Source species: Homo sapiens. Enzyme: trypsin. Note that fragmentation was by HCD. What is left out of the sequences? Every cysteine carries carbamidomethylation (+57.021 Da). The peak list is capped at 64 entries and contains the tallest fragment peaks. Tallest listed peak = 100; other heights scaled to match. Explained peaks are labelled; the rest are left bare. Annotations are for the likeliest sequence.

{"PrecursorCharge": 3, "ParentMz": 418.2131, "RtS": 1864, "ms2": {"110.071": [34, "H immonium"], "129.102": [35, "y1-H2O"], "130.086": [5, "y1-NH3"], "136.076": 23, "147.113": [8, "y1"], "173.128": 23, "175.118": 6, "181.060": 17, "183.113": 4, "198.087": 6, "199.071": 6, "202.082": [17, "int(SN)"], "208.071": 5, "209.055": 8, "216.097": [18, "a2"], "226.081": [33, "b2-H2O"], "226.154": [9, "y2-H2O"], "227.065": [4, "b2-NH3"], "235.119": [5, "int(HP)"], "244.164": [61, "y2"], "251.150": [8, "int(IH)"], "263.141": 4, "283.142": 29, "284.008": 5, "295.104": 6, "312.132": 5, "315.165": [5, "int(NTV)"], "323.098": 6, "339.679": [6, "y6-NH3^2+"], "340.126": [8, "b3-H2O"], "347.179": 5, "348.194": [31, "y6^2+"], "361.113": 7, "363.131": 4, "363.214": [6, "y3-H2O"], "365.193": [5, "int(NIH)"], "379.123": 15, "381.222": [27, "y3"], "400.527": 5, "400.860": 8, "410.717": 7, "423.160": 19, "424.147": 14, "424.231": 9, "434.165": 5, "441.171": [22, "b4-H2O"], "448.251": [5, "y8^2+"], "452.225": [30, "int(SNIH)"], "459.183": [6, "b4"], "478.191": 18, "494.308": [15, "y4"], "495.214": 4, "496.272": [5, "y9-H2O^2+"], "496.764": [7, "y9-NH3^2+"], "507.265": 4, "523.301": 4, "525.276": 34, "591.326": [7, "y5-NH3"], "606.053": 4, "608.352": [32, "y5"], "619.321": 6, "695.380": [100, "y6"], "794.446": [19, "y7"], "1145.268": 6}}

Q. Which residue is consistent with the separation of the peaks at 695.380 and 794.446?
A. Between the peaks lies a gap of 99.066, matching valine (V), for which the residue mass is 99.068.

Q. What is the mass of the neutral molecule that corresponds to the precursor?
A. 1251.617 Da, which is the difference m/z − 1.00728 multiplied by 3.

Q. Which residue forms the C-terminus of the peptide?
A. Lysine (K)

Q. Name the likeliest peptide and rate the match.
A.
- ENNTVSNIHPK: 99%

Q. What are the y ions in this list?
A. y1, y2, y3, y4, y5, y6, y7 and y8.